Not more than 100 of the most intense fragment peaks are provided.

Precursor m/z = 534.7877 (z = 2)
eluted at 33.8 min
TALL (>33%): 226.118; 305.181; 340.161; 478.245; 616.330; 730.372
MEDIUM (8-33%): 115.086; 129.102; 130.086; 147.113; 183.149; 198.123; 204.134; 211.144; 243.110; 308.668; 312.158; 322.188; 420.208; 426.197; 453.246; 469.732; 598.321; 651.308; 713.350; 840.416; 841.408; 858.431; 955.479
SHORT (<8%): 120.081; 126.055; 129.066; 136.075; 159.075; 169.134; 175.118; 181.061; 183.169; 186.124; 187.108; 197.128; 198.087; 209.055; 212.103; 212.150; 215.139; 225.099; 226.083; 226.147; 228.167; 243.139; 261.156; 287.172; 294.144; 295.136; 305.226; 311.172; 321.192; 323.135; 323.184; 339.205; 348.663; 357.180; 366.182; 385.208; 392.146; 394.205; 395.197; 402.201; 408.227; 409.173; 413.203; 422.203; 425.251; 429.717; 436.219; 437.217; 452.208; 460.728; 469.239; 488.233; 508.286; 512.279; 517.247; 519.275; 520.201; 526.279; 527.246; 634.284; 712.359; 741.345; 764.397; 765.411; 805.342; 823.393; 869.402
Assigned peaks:
* 147.11 = y1
* 204.13 = y2
* 305.18 = y3
* 420.21 = y4
* 519.28 = y5
* 616.33 = y6
* 308.67 = y6^2+
* 730.37 = y7
* 858.43 = y8
* 429.72 = y8^2+
* 955.48 = y9
* 478.25 = y9^2+
* 211.14 = b2
* 339.21 = b3
* 453.25 = b4
* 764.40 = b7
* 129.10 = y1-H2O
* 130.09 = y1-NH3
* 186.12 = y2-H2O
* 187.11 = y2-NH3
* 287.17 = y3-H2O
* 402.20 = y4-H2O
* 598.32 = y6-H2O
* 712.36 = y7-H2O
* 713.35 = y7-NH3
* 357.18 = y7-NH3^2+
* 840.42 = y8-H2O
* 841.41 = y8-NH3
* 469.24 = y9-H2O^2+
* 469.73 = y9-NH3^2+
* 321.19 = b3-H2O
* 436.22 = b4-NH3
* 183.15 = a2
* 425.25 = a4
* 526.28 = precursor-NH3^2+
* 159.08 = int TG
* 169.13 = int PV-CO
* 197.13 = int PV
* 198.12 = int PQ-CO
* 212.10 = int NP
* 226.12 = int PQ
* 243.11 = int QN
* 311.17 = int NPV
* 340.16 = int PQN
* 413.20 = int PVDT
* 426.20 = int NPVD
* 437.22 = int PQNP
* 651.31 = int PQNPVD
* 212.15 = b2 isotope
Possible peptides:
  LPQNPVDTGK (confidence 0.99)
Mods: none
Calculated monoisotopic mass: 1067.5611 Da
Error: -0.3 ppm
Backbone bonds with an ion: 9 of 9
Protein match: Aconitate hydratase B (acnB, Q1LCH1)
Protein positions: 371-380
Neutral mass: 1067.561 Da
Stretches of unproven order: none

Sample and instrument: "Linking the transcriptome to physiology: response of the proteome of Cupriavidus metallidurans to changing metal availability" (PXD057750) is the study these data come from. The sample comes from Cupriavidus metallidurans CH34. Recorded for this sample: medium: Tris-buffered mineral salt medium with sodium gluconate. Peptides were generated by digestion with trypsin. Which instrument and fragmentation? Orbitrap Exploris 480 and HCD.